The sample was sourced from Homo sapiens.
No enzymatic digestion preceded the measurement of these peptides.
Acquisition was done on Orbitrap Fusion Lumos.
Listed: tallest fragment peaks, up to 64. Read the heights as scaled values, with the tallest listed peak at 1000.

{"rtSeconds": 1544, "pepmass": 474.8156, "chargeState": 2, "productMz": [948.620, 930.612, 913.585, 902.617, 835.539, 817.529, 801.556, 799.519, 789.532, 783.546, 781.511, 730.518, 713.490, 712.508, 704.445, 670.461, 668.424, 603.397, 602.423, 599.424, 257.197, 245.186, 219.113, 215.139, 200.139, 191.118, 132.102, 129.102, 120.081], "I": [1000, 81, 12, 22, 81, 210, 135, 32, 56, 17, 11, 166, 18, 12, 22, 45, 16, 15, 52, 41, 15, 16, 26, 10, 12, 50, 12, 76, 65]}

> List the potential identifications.
FAKKKTLL (near certain)

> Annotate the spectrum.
{"y1": 132.102, "y2": 245.186, "y5": 602.423, "y6": 730.518, "y7": 801.556, "b2": 219.113, "b5": 603.397, "b6": 704.445, "b7": 817.529, "y6-18": 712.508, "y6-17": 713.490, "y7-18": 783.546, "b7-18": 799.519, "a2": 191.118, "a7": 789.532, "prec": 948.620, "imm. F": 120.081}

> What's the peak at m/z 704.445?
m/z 704.445 is labelled b6, which refers to the first 6 residues (FAKKKT), charge 1+.

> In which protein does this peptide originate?
Nuclear pore complex protein Nup133 (NUP133, Q8WUM0), residues 964 to 971.

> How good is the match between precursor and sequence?
The theoretical m/z is 474.8157, which gives an error of -0.1 ppm.